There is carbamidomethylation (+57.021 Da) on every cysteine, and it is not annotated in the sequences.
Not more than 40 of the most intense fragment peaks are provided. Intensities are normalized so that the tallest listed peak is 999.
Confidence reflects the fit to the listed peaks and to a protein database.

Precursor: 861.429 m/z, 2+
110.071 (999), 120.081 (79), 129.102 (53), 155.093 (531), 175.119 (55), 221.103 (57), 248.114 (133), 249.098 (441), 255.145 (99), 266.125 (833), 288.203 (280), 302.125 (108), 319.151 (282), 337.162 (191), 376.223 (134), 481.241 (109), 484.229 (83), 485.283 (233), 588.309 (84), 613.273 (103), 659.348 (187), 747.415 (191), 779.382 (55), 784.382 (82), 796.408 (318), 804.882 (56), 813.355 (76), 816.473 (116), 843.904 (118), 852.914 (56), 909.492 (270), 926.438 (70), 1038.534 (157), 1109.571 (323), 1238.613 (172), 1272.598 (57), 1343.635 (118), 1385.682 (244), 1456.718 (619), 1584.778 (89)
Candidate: HQAFEAELHANADRI (99%)
PTMs: none | Chemical formula: C74H112N24O24 | Calculated monoisotopic mass: 1720.8281 Da | Share of listed intensity explained: 75% | Cleavages seen: 11 of 14 | Protein's organism: Homo sapiens | Stretches of unproven order: N11-D13, R14-I15
Fragment annotation: {"y(2)+": 288.203, "y(5)+": 588.309, "y(6)+": 659.348, "y(7)+": 796.408, "y(8)+": 909.492, "y(9)+": 1038.534, "y(10)+": 1109.571, "y(11)+": 1238.613, "y(12)+": 1385.682, "y(13)+": 1456.718, "y(14)+": 1584.778, "b(2)+": 266.125, "b(3)+": 337.162, "b(4)+": 484.229, "b(5)+": 613.273, "b(7)+": 813.355, "b(8)+": 926.438, "y(7)-NH3+": 779.382, "y(14)-NH3++": 784.382, "b(2)-H2O+": 248.114, "b(2)-NH3+": 249.098, "b(3)-H2O+": 319.151, "precursor-NH3++": 852.914, "immonium H": 110.071, "immonium F": 120.081}

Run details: Organism: Homo sapiens. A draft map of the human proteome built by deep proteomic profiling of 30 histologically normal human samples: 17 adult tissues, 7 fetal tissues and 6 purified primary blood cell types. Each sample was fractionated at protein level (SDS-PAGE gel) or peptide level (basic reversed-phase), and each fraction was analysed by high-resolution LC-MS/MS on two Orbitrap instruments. The sample: clinical group: histologically normal; time: adult; material: lung; extract: basic reversed-phase peptide fractionation; method: basic reversed-phase fractionation, LTQ Orbitrap Velos; fraction: 19. Which fragmentation method? HCD.